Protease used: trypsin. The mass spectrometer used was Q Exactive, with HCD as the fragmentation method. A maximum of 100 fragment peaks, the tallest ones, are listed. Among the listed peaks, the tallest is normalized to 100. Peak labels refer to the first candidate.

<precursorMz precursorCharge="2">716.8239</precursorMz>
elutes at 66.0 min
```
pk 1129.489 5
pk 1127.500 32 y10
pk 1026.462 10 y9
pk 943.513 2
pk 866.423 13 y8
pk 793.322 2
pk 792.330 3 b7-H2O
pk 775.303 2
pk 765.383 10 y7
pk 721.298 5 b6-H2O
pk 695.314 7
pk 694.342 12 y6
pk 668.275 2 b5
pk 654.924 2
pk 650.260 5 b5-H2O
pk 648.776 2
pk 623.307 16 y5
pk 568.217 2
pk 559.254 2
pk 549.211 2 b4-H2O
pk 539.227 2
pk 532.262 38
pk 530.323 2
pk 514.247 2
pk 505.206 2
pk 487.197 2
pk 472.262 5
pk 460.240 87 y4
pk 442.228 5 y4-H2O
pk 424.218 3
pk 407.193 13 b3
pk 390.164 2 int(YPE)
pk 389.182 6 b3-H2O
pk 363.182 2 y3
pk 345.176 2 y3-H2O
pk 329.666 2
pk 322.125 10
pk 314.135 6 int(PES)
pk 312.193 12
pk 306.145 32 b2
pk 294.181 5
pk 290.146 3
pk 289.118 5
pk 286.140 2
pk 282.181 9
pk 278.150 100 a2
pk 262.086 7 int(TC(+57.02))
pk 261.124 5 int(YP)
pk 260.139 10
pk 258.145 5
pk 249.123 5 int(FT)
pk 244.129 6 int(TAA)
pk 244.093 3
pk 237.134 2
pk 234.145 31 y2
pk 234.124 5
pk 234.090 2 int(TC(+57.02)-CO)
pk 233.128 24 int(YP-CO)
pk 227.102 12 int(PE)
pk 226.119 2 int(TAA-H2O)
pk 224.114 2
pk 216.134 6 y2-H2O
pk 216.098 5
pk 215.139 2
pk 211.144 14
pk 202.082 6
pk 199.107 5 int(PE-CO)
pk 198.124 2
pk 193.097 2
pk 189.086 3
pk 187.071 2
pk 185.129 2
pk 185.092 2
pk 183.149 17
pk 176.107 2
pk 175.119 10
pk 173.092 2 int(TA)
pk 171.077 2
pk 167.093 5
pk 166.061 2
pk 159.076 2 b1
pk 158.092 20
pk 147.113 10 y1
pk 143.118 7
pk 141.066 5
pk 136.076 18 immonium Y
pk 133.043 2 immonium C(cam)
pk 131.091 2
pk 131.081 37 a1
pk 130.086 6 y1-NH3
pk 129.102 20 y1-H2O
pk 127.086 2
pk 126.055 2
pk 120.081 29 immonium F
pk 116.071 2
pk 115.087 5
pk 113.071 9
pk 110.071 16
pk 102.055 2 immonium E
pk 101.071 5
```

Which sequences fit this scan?
1) (+57.02)-TFTC(+57.02)TAAYPESK	fairly confident, 85%